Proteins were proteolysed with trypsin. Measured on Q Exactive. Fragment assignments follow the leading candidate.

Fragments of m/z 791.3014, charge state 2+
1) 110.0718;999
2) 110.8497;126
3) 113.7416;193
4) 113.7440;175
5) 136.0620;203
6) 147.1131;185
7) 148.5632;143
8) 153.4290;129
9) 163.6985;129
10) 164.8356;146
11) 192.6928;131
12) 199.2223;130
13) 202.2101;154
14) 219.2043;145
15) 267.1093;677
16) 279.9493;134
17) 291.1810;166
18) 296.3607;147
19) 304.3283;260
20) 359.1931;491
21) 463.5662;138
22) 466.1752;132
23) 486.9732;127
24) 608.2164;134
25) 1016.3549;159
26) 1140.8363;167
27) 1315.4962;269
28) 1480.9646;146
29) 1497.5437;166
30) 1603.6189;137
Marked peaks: [(147.1131, "y1"), (359.1931, "y3"), (1315.4962, "y11"), (267.1093, "b2"), (466.1752, "int. TGFC[+57.0215]"), (110.0718, "Imm-H")]
Candidate sequences:
* HEC[+57.0215]DSETGFC[+57.0215]PDK, 0.90
Theoretical neutral mass: 1580.5872 Da
Measured neutral mass: 1580.588 Da